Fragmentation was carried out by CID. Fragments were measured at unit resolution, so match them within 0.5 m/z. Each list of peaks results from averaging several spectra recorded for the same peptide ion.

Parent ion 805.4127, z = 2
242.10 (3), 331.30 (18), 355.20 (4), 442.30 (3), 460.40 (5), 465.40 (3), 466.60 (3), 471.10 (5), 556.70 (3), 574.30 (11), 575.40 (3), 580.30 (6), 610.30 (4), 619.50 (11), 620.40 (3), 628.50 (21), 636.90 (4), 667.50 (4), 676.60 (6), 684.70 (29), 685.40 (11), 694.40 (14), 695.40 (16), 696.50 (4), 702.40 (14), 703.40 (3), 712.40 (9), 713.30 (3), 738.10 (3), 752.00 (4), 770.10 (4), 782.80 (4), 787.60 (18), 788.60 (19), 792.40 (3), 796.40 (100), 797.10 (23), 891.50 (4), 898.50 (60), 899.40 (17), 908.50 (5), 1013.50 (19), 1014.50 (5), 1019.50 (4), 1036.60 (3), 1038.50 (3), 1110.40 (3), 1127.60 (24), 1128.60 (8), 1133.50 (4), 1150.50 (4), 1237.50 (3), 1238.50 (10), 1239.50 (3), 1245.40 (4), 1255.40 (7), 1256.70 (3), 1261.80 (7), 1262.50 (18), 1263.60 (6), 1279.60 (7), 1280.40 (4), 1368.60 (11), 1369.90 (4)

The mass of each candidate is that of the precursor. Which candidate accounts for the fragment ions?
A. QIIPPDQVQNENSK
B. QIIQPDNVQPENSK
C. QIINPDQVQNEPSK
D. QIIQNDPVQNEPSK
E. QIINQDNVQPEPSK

D - QIIQNDPVQNEPSK. The counts of b and y ions that match are 11 for A, 15 for B, 15 for C, 18 for D and 14 for E.

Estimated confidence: near certain
Matched peaks:
ion	m/z
b2	242.10
y3	331.30
b3	355.20
y4-H2O	442.30
y4	460.40
b4-H2O	465.40
y5	574.30
y5 13C	575.40
b5-NH3	580.30
y11-H2O++	619.50
y11++	628.50
b6-H2O	694.40
b6-NH3	695.40
b6-NH3 13C	696.50
y6	702.40
y6 13C	703.40
b6	712.40
b6 13C	713.30
b7-NH3	792.40
p-H2O++	796.40
b8-NH3	891.50
y8	898.50
y8 13C	899.40
b8	908.50
y9	1013.50
y9 13C	1014.50
b9-NH3	1019.50
b9	1036.60
y10	1127.60
y10 13C	1128.60
b10-NH3	1133.50
b10	1150.50
y11-NH3	1238.50
y11-NH3 13C	1239.50
b11	1279.60
b11 13C	1280.40
y12	1368.60